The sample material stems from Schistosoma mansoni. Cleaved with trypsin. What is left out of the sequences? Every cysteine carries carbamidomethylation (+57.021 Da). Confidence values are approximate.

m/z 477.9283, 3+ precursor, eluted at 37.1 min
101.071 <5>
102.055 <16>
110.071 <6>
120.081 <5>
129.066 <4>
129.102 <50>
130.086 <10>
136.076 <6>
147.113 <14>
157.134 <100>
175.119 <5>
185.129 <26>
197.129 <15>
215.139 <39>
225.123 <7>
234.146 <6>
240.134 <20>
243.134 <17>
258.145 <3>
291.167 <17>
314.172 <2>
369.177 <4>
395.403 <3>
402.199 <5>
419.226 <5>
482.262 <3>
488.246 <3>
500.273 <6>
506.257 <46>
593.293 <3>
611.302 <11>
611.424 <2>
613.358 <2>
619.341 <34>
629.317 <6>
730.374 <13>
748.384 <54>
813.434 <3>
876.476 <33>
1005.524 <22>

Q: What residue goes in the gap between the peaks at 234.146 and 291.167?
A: The residue mass of glycine (G) is 57.021, which matches the gap of 57.021.

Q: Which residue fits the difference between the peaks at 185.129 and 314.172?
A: Taking the difference yields 129.043, in agreement with glutamate (E), residue mass 129.043.

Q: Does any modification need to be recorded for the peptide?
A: No, nothing to report.

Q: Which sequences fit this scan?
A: ALELEKEISQGSK
Certainty: confident
Lower-ranked matches: none

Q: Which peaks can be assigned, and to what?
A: 147.113 [y1], 234.146 [y2], 291.167 [y3], 419.226 [y4], 506.257 [y5], 619.341 [y6], 748.384 [y7], 876.476 [y8], 1005.524 [y9], 185.129 [b2], 314.172 [b3], 813.434 [b7], 129.102 [y1-H2O], 130.086 [y1-NH3], 402.199 [y4-NH3], 488.246 [y5-H2O], 730.374 [y7-H2O], 157.134 [a2], 215.139 [internal-LE-CO], 225.123 [internal-LE-H2O], 240.134 [internal-EK-H2O], 243.134 [internal-LE], 258.145 [internal-EK], 500.273 [internal-ELEK], 101.071 [imm Q], 102.055 [imm E]

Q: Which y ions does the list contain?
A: y1, y2, y3, y4, y5, y6, y7, y8 and y9.